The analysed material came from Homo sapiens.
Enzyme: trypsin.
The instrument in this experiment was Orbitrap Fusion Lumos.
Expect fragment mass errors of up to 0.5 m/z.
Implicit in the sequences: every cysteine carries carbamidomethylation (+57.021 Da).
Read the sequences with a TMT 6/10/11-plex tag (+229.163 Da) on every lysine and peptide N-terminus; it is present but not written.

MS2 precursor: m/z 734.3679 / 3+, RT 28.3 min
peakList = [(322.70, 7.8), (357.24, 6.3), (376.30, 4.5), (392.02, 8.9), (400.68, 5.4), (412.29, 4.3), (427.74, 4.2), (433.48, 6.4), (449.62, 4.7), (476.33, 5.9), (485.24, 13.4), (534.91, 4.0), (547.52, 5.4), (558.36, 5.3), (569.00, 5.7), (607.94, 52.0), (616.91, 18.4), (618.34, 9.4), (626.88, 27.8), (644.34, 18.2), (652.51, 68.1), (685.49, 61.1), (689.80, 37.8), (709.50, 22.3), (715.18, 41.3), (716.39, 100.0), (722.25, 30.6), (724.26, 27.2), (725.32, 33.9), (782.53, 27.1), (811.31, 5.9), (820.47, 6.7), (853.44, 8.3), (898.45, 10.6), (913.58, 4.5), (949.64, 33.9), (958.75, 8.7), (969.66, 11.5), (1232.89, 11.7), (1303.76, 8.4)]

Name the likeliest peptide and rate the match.
VQAYEEPSVASS(+79.97)PNGK (confidence 98%)

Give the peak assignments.
322.70 = y4^2 | 357.24 = y5-98^2 | 376.30 = y1 | 400.68 = y6-98^2 | 433.48 = y2 | 485.24 = y7^2 | 534.91 = y8^2 | 547.52 = y3 | 558.36 = b8-18^2 | 607.94 = b9-18^2 | 616.91 = b9^2 | 626.88 = y10^2 | 644.34 = y4 | 652.51 = b10^2 | 811.31 = y5 | 820.47 = b5 | 898.45 = y6 | 913.58 = b15^2 | 949.64 = b6 | 969.66 = y7 | 1232.89 = b9 | 1303.76 = b10

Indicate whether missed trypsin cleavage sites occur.
There are none.

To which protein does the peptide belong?
Ribonucleases P/MRP protein subunit POP1 (POP1, Q99575), residues 719 to 734.